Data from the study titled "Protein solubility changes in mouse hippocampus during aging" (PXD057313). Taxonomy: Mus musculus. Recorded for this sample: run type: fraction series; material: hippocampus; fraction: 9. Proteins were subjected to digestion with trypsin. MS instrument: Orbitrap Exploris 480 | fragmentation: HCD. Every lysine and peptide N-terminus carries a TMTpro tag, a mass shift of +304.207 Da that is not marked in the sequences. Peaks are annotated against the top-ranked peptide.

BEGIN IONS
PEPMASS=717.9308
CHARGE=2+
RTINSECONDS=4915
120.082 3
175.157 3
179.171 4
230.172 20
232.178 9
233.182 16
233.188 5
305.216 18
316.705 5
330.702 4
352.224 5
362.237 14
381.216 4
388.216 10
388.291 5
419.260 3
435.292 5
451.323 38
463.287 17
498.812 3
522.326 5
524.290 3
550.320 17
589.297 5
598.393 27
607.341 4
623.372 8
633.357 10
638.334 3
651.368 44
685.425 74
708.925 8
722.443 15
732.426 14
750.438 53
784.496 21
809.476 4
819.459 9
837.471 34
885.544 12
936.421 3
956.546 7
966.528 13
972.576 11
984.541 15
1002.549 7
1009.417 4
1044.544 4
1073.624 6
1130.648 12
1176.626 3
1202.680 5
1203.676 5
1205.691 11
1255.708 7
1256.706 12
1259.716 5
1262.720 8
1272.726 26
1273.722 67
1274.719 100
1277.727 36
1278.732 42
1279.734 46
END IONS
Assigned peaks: 451.32 is y1 +K | 598.39 is y2 +F | 685.43 is y3 +S | 784.50 is y4 +V | 885.54 is y5 +T | 972.58 is y6 +S | 1073.62 is y7 +T | 362.24 is b1 +G | 463.29 is b2 +T | 550.32 is b3 +S | 651.37 is b4 +T | 750.44 is b5 +V | 837.47 is b6 +S | 984.54 is b7 +F | 633.36 is b4-H2O | 732.43 is b5-H2O | 819.46 is b6-H2O | 966.53 is b7-H2O | 435.29 is a2 | 522.33 is a3 | 623.37 is a4 | 722.44 is a5 | 809.48 is a6 | 956.55 is a7 | 708.93 is precursor-H2O²⁺ | 120.08 is immonium F | 305.22 is cleaved tag
Potential peptides:
- GTSTVSFK, high, 99%
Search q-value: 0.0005